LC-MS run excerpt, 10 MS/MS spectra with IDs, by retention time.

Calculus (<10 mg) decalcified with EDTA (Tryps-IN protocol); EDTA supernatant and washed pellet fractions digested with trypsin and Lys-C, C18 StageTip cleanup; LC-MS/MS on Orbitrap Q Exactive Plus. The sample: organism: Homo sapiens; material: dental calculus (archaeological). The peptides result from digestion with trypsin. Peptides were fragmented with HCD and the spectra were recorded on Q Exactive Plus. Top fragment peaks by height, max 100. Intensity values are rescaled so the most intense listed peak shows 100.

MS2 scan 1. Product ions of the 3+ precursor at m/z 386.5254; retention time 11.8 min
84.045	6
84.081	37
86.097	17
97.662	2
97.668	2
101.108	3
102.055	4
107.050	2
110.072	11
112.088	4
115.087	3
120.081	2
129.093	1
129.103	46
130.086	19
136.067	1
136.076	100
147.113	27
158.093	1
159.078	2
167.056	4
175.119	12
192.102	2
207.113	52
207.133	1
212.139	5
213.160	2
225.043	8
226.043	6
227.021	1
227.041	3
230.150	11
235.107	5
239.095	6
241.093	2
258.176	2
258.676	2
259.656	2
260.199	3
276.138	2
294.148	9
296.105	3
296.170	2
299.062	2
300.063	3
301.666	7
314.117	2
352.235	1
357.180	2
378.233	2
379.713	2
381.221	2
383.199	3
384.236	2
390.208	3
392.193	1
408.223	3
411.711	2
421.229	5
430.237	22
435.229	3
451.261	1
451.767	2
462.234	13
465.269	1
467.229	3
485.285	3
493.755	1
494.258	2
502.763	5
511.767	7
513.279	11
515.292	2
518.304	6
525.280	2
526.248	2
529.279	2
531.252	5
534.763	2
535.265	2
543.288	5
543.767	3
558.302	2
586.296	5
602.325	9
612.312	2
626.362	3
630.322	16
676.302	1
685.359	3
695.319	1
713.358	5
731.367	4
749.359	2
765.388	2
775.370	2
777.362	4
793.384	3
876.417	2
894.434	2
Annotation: 147.113: y1, 294.148: y2, 494.258: y4, 765.388: y6, 383.199: y6++, 411.711: y7++, 462.234: y8++, 543.767: y9++, 235.107: b2, 129.103: y1-H2O, 130.086: y1-NH3, 230.150: y2-CH4SO, 276.138: y2-H2O, 379.713: y7-CH4SO++, 430.237: y8-CH4SO++, 511.767: y9-CH4SO++, 534.763: y9-H2O++, 207.113: a2, 84.081: immonium K-NH3, 101.108: immonium K, 112.088: immonium R-NH3, 136.076: immonium Y
Top hit: AYTGRDTVM[+15.9949]K
Confidence in the match: near certain, 99%
Calculated monoisotopic mass: 1156.5547 Da; Error: -0.2 ppm; Neutral mass: 1156.554 Da; Residues the ladder does not order: R5-D6, T7-V8

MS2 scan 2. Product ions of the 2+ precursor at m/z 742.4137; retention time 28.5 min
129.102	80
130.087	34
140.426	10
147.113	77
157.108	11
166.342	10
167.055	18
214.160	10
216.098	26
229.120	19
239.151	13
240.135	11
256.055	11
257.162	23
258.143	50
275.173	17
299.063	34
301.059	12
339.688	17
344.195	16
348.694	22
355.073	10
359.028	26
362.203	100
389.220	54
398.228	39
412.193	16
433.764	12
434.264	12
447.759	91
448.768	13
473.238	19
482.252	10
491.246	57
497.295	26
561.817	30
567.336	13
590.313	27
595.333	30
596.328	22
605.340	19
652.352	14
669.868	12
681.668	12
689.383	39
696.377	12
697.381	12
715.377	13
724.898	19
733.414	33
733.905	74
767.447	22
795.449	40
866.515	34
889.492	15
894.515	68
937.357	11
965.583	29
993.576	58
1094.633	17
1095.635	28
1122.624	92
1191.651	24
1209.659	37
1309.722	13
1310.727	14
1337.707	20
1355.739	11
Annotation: 147.113: y1, 275.173: y2, 362.203: y3, 491.246: y4, 590.313: y5, 689.383: y6, 889.492: y8, 482.252: b4, 595.333: b5, 696.377: b6, 348.694: b6++, 795.449: b7, 398.228: b7++, 894.515: b8, 447.759: b8++, 993.576: b9, 497.295: b9++, 1122.624: b10, 561.817: b10++, 1209.659: b11, 605.340: b11++, 1337.707: b12, 129.102: y1-H2O, 130.087: y1-NH3, 257.162: y2-H2O, 258.143: y2-NH3, 344.195: y3-H2O, 473.238: y4-H2O, 1309.722: y12-H2O, 339.688: b6-H2O++, 389.220: b7-H2O++, 1191.651: b11-H2O, 596.328: b11-H2O++, 567.336: a5, 767.447: a7, 866.515: a8, 965.583: a9, 1094.633: a10, 733.414: precursor-H2O++, 733.905: precursor-NH3++, 216.098: internal SQ, 229.120: internal VE, 1310.727: y12-H2O isotope
Top hit: RTSHITVVVESQK
Confidence in the match: near certain, 99%
Calculated monoisotopic mass: 1482.8154 Da; Error: -1.7 ppm; Neutral mass: 1482.813 Da; Residues the ladder does not order: R1-H4

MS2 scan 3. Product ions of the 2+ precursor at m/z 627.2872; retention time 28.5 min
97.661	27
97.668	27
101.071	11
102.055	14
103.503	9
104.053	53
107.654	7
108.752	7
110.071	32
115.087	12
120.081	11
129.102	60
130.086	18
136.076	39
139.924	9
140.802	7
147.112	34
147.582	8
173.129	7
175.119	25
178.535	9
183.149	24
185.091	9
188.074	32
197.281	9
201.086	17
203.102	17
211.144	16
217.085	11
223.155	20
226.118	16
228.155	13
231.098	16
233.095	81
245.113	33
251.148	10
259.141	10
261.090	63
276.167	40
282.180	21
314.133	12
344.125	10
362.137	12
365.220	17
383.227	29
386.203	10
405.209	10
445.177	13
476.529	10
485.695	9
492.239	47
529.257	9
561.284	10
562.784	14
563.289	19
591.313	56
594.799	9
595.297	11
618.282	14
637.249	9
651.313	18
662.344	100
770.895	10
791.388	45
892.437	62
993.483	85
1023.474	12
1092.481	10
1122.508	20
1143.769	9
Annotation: 175.119: y1, 276.167: y2, 405.209: y3, 492.239: y4, 591.313: y5, 662.344: y6, 791.388: y7, 892.437: y8, 993.483: y9, 261.090: b2, 362.137: b3, 259.141: y2-NH3, 344.125: b3-H2O, 445.177: b4-H2O, 233.095: a2, 618.282: precursor-H2O++, 185.091: internal TT-H2O, 201.086: internal EA, 203.102: internal TT, 231.098: internal ET, 102.055: immonium E, 104.053: immonium M
Top hit: METTEAVSETR
Confidence in the match: near certain, 99%
Calculated monoisotopic mass: 1252.5605 Da; Error: -0.5 ppm; Neutral mass: 1252.560 Da; Residues the ladder does not order: M1-E2

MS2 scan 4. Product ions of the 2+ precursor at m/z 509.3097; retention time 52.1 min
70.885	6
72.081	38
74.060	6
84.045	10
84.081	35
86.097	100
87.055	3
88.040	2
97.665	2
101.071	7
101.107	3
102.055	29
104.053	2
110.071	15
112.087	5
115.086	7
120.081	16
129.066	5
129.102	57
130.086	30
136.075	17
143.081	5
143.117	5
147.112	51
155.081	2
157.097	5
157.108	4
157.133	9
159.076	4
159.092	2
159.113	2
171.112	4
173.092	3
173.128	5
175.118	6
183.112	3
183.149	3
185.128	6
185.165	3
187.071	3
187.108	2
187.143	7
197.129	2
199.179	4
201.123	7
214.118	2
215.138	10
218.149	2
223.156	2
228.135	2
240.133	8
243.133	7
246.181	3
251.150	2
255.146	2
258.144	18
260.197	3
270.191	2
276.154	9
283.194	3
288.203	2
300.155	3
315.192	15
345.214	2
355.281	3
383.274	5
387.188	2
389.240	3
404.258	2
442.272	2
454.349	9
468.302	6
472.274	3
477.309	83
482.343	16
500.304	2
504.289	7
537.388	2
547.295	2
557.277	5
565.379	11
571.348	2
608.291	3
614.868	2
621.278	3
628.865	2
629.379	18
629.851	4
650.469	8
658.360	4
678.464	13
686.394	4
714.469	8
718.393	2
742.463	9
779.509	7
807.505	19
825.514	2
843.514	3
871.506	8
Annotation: 147.112: y1, 276.154: y2, 389.240: y3, 270.191: b2, 383.274: b3, 482.343: b4, 629.379: b5, 315.192: b5++, 742.463: b6, 871.506: b7, 129.102: y1-H2O, 130.086: y1-NH3, 258.144: y2-H2O, 472.274: y4-CH4SO, 565.379: b5-CH4SO, 678.464: b6-CH4SO, 807.505: b7-CH4SO, 355.281: a3, 454.349: a4, 714.469: a6, 843.514: a7, 477.309: precursor-CH4SO++, 500.304: precursor-H2O++, 72.081: immonium V, 84.045: immonium E-H2O, 84.081: immonium K-NH3, 86.097: immonium L/I, 101.107: immonium K, 102.055: immonium E, 104.053: immonium M, 112.087: immonium R-NH3
Top hit: RLIVM[+15.9949]LEK
Confidence in the match: near certain, 99%
Calculated monoisotopic mass: 1016.6052 Da; Error: -0.4 ppm; Neutral mass: 1016.605 Da; Residues the ladder does not order: R1-L2

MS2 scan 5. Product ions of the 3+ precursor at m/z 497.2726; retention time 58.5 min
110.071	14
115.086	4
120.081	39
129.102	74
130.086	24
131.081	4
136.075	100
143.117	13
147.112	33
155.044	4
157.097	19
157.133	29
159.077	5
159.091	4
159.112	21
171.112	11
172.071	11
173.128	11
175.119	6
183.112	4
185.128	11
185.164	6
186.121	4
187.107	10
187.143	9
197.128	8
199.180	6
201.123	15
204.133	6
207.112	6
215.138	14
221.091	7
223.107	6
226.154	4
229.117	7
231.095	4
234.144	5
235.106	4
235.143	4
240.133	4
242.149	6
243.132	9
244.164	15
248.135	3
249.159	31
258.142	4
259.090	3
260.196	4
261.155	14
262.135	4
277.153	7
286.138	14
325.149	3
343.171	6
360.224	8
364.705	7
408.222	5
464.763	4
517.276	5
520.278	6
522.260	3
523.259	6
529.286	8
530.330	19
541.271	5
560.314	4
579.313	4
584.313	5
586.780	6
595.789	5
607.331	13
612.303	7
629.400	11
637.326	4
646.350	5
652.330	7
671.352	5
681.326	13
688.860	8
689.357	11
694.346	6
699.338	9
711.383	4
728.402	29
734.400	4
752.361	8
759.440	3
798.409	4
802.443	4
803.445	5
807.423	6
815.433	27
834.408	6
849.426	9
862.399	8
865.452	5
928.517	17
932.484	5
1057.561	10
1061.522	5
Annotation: 147.112: y1, 728.402: y6, 364.705: y6++, 815.433: y7, 408.222: y7++, 928.517: y8, 464.763: y8++, 1057.561: y9, 529.286: y9++, 607.331: y11++, 688.860: y12++, 277.153: b2, 129.102: y1-H2O, 130.086: y1-NH3, 201.123: y2-NH3, 711.383: y6-NH3, 798.409: y7-NH3, 520.278: y9-H2O++, 249.159: a2, 286.138: internal GVE, 136.075: immonium Y, 689.357: y12++ isotope
Top hit: IYGVELSPERQAK
Confidence in the match: near certain, 99%
Calculated monoisotopic mass: 1488.7936 Da; Error: +1.6 ppm; Neutral mass: 1488.796 Da; Residues the ladder does not order: G3-V4, P8-A12

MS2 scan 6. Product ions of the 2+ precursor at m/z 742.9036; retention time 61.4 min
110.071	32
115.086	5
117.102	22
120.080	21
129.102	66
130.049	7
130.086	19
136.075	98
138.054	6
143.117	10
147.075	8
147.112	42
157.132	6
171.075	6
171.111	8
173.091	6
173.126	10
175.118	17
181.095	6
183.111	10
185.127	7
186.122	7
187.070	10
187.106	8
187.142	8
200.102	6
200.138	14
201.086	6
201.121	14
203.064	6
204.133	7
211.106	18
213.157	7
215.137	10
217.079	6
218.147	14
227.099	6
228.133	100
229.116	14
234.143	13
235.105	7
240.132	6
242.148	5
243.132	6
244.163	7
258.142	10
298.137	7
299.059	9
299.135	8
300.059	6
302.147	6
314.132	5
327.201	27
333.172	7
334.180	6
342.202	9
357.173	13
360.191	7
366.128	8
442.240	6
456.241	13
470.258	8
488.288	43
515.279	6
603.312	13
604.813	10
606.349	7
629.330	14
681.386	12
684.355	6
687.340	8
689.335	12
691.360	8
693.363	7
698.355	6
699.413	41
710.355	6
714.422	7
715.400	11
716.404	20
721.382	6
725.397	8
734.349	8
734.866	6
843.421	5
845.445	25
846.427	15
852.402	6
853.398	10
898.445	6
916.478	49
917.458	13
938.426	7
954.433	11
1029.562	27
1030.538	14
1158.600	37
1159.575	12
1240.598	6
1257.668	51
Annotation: 147.112: y1, 204.133: y2, 488.288: y4, 603.312: y5, 716.404: y6, 845.445: y7, 916.478: y8, 1029.562: y9, 515.279: y9++, 1158.600: y10, 1257.668: y11, 629.330: y11++, 693.363: y12++, 228.133: b2, 327.201: b3, 456.241: b4, 129.102: y1-H2O, 130.086: y1-NH3, 186.122: y2-H2O, 187.106: y2-NH3, 684.355: y12-H2O++, 211.106: b2-NH3, 200.138: a2, 342.202: internal VEL, 357.173: internal QVE, 470.258: internal QVEL
Top hit: VQVELAEIDQRGK
Confidence in the match: near certain, 99%
Calculated monoisotopic mass: 1483.7995 Da; Error: -4.6 ppm; Neutral mass: 1483.793 Da; Residues the ladder does not order: Q10-R11

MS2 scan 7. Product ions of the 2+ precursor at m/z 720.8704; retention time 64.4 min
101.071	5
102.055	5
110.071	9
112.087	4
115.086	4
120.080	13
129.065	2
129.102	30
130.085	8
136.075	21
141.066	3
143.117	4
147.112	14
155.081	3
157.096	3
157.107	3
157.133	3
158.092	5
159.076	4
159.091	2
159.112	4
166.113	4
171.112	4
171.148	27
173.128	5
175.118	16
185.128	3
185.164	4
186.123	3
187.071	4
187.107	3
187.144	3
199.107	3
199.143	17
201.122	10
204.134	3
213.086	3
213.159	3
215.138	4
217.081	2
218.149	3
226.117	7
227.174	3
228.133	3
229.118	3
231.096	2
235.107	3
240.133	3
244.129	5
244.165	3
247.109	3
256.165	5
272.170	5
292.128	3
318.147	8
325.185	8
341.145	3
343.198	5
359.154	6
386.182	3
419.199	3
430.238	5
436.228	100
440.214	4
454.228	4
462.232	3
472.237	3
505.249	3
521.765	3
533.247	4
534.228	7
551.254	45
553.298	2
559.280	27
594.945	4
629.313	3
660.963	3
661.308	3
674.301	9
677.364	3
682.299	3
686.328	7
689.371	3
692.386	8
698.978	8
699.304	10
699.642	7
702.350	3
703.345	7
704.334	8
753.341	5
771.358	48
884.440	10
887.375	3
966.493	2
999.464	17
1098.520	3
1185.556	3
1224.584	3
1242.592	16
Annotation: 175.118: y1, 272.170: y2, 430.238: y4, 559.280: y5, 674.301: y6, 771.358: y7, 386.182: y7++, 884.440: y8, 999.464: y9, 1185.556: y11, 1242.592: y12, 199.143: b2, 256.165: b3, 343.198: b4, 157.107: y1-H2O, 158.092: y1-NH3, 753.341: y7-H2O, 1224.584: y12-H2O, 325.185: b4-H2O, 171.148: a2, 226.117: internal VGS-H2O, 244.129: internal VGS, 359.154: internal GSVD, 102.055: immonium E, 112.087: immonium R-NH3
Top hit: VVGSVDLPDEGTPR
Confidence in the match: near certain, 99%
Calculated monoisotopic mass: 1439.7256 Da; Error: +0.4 ppm; Neutral mass: 1439.726 Da; Residues the ladder does not order: G11-T12

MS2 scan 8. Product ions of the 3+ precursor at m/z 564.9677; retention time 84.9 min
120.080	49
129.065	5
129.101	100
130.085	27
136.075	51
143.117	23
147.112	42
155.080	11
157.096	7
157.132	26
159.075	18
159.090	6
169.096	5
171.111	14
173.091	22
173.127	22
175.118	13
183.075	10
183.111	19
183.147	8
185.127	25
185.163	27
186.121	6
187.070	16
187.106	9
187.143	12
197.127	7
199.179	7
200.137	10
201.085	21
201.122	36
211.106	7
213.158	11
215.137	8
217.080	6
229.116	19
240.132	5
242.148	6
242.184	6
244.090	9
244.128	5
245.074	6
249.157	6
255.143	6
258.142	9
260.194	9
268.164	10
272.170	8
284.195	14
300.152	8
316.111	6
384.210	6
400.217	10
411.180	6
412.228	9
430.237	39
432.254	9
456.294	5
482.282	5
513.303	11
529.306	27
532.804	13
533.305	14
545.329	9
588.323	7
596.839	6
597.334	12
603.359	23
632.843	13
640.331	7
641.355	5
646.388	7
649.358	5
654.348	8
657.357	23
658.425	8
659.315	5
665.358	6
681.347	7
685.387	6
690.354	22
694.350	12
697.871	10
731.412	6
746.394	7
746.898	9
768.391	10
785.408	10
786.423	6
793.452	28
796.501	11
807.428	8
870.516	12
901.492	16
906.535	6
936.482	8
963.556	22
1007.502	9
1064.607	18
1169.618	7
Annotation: 147.112: y1, 533.305: y4, 646.388: y5, 793.452: y6, 906.535: y7, 963.556: y8, 482.282: y8++, 1064.607: y9, 532.804: y9++, 632.843: y11++, 690.354: y12++, 746.898: y13++, 201.085: b2, 129.101: y1-H2O, 130.085: y1-NH3, 258.142: y2-H2O, 588.323: y10-H2O++, 681.347: y12-H2O++, 183.075: b2-H2O, 411.180: b4-H2O, 173.091: a2, 300.152: internal AID, 316.111: internal DAE, 120.080: immonium F
Top hit: EAIDAETGIFLRTEK
Confidence in the match: near certain, 99%
Calculated monoisotopic mass: 1691.8730 Da; Error: +4.9 ppm; Neutral mass: 1691.881 Da; Residues the ladder does not order: E1-A2, A5-E6, R12-E14

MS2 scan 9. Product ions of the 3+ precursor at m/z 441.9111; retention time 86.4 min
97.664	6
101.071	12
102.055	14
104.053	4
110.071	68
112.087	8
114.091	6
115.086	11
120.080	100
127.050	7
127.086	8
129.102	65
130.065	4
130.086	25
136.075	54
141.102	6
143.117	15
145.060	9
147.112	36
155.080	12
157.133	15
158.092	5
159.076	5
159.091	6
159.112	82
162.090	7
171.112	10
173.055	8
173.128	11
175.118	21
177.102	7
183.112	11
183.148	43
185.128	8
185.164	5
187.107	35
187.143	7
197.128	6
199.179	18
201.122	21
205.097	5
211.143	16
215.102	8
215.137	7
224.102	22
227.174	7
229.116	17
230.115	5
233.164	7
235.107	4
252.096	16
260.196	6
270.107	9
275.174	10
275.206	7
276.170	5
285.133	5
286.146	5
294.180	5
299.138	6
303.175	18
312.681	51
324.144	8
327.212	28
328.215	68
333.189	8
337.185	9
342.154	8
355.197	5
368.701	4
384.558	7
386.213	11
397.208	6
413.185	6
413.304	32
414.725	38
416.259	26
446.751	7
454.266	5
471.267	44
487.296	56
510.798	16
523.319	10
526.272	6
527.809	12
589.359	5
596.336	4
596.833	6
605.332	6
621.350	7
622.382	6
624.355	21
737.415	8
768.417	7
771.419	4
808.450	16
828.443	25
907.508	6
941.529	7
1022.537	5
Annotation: 175.118: y1, 303.175: y3, 416.259: y4, 487.296: y5, 624.355: y6, 312.681: y6++, 771.419: y7, 386.213: y7++, 828.443: y8, 414.725: y8++, 941.529: y9, 471.267: y9++, 527.809: y10++, 384.558: y11+++, 173.055: b2, 270.107: b3, 158.092: y1-NH3, 286.146: y3-NH3, 596.336: y12-NH3++, 252.096: b3-H2O, 145.060: a2, 342.154: internal GFH, 110.071: immonium H, 112.087: immonium R-NH3, 120.080: immonium F, 596.833: y12-NH3++ isotope
Top hit: DGPILGFHAIGAR
Confidence in the match: near certain, 99%
Calculated monoisotopic mass: 1322.7095 Da; Error: +1.5 ppm; Neutral mass: 1322.711 Da; Residues the ladder does not order: D1-G2, G11-A12

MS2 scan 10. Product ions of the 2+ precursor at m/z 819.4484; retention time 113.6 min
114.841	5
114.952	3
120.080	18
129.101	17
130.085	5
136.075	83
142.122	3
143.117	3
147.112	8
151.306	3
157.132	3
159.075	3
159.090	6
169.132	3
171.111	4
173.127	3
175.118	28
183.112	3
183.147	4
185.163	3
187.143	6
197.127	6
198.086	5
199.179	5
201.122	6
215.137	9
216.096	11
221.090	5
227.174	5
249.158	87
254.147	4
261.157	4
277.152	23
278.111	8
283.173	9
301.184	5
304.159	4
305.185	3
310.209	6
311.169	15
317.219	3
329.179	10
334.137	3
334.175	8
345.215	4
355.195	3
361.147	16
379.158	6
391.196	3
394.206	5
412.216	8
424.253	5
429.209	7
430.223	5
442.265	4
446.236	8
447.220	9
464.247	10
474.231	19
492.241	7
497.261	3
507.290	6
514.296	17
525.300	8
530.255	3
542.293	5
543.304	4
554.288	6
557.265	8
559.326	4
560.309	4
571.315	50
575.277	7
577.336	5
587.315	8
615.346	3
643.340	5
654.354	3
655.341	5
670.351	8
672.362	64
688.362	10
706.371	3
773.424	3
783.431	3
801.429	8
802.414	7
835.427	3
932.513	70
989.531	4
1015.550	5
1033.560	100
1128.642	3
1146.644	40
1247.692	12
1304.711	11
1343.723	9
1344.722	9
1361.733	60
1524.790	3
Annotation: 175.118: y1, 304.159: y2, 514.296: y4, 571.315: y5, 672.362: y6, 932.513: y8, 1033.560: y9, 1146.644: y10, 1247.692: y11, 1304.711: y12, 1361.733: y13, 1524.790: y14, 277.152: b2, 334.175: b3, 391.196: b4, 492.241: b5, 706.371: b7, 554.288: y5-NH3, 654.354: y6-H2O, 655.341: y6-NH3, 1015.550: y9-H2O, 1128.642: y10-H2O, 615.346: y11-H2O++, 1343.723: y13-H2O, 474.231: b5-H2O, 587.315: b6-H2O, 688.362: b7-H2O, 249.158: a2, 464.247: a5, 159.075: internal GT, 187.143: internal TL-CO, 197.127: internal TL-H2O, 198.086: internal GGT-H2O, 215.137: internal TL, 216.096: internal GGT, 221.090: internal YG, 261.157: internal LF, 278.111: internal YGG, 329.179: internal GGTL, 379.158: internal YGGT, 120.080: immonium F, 136.075: immonium Y, 1344.722: y13-H2O isotope
Top hit: LYGGTLTLFTGPLER
Confidence in the match: near certain, 99%
Calculated monoisotopic mass: 1636.8825 Da; Error: -0.1 ppm; Neutral mass: 1636.882 Da; Residues the ladder does not order: L8-F9, P12-L13